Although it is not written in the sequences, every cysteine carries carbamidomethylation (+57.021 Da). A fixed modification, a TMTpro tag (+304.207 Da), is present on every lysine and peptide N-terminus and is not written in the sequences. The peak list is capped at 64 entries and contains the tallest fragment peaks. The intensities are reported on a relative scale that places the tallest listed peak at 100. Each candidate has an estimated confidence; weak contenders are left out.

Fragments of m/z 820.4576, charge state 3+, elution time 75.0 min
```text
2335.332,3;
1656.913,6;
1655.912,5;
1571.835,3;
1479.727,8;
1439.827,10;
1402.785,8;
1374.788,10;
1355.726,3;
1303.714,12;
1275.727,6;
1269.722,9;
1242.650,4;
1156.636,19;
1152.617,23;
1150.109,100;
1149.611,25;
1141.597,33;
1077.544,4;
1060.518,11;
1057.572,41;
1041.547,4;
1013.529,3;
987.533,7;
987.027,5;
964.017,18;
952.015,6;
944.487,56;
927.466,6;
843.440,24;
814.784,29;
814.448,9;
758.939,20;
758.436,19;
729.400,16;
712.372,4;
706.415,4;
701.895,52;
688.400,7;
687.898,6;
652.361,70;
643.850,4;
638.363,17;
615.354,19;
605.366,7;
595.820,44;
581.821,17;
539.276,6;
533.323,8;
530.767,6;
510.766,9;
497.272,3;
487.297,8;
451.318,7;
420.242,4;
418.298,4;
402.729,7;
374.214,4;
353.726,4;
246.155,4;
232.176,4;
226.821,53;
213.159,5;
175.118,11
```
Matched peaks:
175.118 y1
246.155 y2
374.214 y3
487.297 y4
615.354 y6
729.400 y7
843.440 y8
944.487 y9
1057.572 y10
1156.636 y11
1269.722 y12
1439.827 y14
1655.912 y16
964.017 y18^2
418.298 b1
533.323 b2
402.729 b4^2
510.766 b6^2
1077.544 b7
539.276 b7^2
595.820 b8^2
1303.714 b9
652.361 b9^2
1402.785 b10
701.895 b10^2
758.436 b11^2
987.027 b16^2
712.372 y7-NH3
927.466 y9-NH3
1060.518 b7-NH3
530.767 b7-NH3^2
643.850 b9-NH3^2
1374.788 a10
814.448 p-H2O^3
814.784 p-NH3^3
213.159 int(LV)
758.939 b11^2 M+1
987.533 b16^2 M+1
1656.913 y16 M+1
Best match: LDRDSEGLLVLTNNGALQAR
Match probability: 99%
Other possibilities: none
Modifications: only the fixed ones | Elemental formula: C98[13C]7H180N30[15N]2O35 | Error: +1.8 ppm | Backbone bonds with an ion: 16 of 19 | Precursor neutral mass: 2458.351 Da | Residues the ladder does not order: R3-D4, S5-E6, G15-A16

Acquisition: The digestion used trypsin. Acquired on Orbitrap Fusion Lumos.